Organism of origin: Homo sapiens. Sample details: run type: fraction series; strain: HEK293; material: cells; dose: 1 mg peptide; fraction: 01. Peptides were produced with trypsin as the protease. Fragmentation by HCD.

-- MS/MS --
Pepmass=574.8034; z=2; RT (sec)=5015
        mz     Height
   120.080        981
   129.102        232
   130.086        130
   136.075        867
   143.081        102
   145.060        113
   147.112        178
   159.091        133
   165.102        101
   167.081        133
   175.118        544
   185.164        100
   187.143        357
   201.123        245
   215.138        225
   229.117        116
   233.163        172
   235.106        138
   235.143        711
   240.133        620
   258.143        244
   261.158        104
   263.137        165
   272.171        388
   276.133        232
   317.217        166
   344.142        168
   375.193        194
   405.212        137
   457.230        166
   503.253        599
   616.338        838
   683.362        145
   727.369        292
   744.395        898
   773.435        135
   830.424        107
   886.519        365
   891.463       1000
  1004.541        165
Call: [Carbamyl]-TLFQIQAER
Assignment confidence: 99%
Mods: carbamylation on the N-terminus
Chemical formula: C50H81N15O16
Cleavages seen: 7 of 8
Protein's organism: Homo sapiens
Precursor neutral mass: 1147.592 Da
Order not fixed by the main ion series: A7-E8
Peak labels: imm. F 120.080, b(1) 145.060, y(1) 175.118, internal LF-CO 233.163, b(2)-H2O 240.133, b(2) 258.143, internal LF 261.158, internal FQ 276.133, y(3) 375.193, b(3) 405.212, y(4) 503.253, y(5) 616.338, y(6)-NH3 727.369, y(6) 744.395, y(7) 891.463, y(8) 1004.541